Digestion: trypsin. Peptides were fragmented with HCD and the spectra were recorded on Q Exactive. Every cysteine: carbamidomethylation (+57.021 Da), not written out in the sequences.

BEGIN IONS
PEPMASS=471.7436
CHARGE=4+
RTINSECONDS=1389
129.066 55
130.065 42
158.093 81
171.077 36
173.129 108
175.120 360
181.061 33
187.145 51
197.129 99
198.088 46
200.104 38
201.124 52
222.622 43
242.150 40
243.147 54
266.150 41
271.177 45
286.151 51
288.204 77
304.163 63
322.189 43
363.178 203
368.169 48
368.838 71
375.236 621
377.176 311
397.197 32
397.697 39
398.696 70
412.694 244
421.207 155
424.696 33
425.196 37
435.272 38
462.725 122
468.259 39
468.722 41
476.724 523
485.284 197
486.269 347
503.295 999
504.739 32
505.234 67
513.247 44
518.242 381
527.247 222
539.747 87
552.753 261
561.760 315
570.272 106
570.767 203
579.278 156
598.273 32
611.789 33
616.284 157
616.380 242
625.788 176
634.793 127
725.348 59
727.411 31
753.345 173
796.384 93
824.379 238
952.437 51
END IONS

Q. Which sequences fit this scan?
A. REWGSHAQTSQIQSIR
ID confidence: secure
Runners-up: none

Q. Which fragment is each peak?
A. 158.093 = y1-NH3 | 173.129 = SI-CO internal | 175.120 = y1 | 200.104 = AQ internal | 201.124 = SI internal | 242.150 = QI internal | 243.147 = y4-H2O^2+ | 271.177 = y2-NH3 | 286.151 = b2 | 288.204 = y2 | 368.169 = b6-H2O^2+ | 375.236 = y3 | 377.176 = b6^2+ | 412.694 = b7^2+ | 476.724 = b8^2+ | 485.284 = y4-H2O | 486.269 = y4-NH3 | 503.295 = y4 | 518.242 = b9-H2O^2+ | 527.247 = b9^2+ | 561.760 = b10-H2O^2+ | 570.767 = b10^2+ | 598.273 = b5-H2O | 616.284 = b5 | 616.380 = y5 | 625.788 = b11-H2O^2+ | 634.793 = b11^2+ | 725.348 = a6 | 727.411 = y6-NH3 | 753.345 = b6 | 796.384 = a7 | 824.379 = b7 | 952.437 = b8

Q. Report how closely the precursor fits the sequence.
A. The calculated m/z is 471.7422, so the error is +2.9 ppm.

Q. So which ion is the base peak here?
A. m/z 503.295 is due to y4, that is, the last 4 residues (QSIR), charge 1+.

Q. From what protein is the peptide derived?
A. Beta-crystallin A3 (CRYBA1, P05813), residues 196 to 211.

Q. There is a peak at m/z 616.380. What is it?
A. The identity of the m/z 616.380 peak is y5: the last 5 residues (IQSIR), charge 1+.